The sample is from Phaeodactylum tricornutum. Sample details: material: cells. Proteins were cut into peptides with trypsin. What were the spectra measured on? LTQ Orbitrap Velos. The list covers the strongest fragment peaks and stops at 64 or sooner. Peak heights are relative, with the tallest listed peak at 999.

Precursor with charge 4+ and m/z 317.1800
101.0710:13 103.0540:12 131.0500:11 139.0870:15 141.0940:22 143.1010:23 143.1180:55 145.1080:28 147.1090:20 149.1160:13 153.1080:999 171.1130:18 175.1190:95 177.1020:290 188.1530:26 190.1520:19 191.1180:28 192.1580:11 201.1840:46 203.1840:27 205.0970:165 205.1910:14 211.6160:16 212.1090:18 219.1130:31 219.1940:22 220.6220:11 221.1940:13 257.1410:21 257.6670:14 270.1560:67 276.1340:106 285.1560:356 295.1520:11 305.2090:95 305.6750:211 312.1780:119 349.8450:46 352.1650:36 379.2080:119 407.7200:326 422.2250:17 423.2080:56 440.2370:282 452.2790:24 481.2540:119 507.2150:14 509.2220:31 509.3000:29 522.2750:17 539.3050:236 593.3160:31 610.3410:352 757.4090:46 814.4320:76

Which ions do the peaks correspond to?
175.1190 [y1+]; 312.1780 [y2+]; 440.2370 [y3+]; 220.6220 [y3++]; 539.3050 [y4+]; 270.1560 [y4++]; 610.3410 [y5+]; 305.6750 [y5++]; 757.4090 [y6+]; 379.2080 [y6++]; 814.4320 [y7+]; 407.7200 [y7++]; 452.2790 [b1+]; 509.3000 [b2+]; 295.1520 [y2-NH3+]; 422.2250 [y3-H2O+]; 423.2080 [y3-NH3+]; 212.1090 [y3-NH3++]; 522.2750 [y4-NH3+]; 593.3160 [y5-NH3+]; 143.1180 [int AV-CO]; 171.1130 [int AV]; 177.1020 [int GF-CO]; 191.1180 [int FA-CO]; 205.0970 [int GF]; 219.1130 [int FA]; 276.1340 [int GFA]; 101.0710 [imm Q]

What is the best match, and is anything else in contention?
[+304.2054]-FGFAVQHR (99%)

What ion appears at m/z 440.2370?
The signal at m/z 440.2370 corresponds to y3+, namely the last 3 residues (QHR), charge 1+.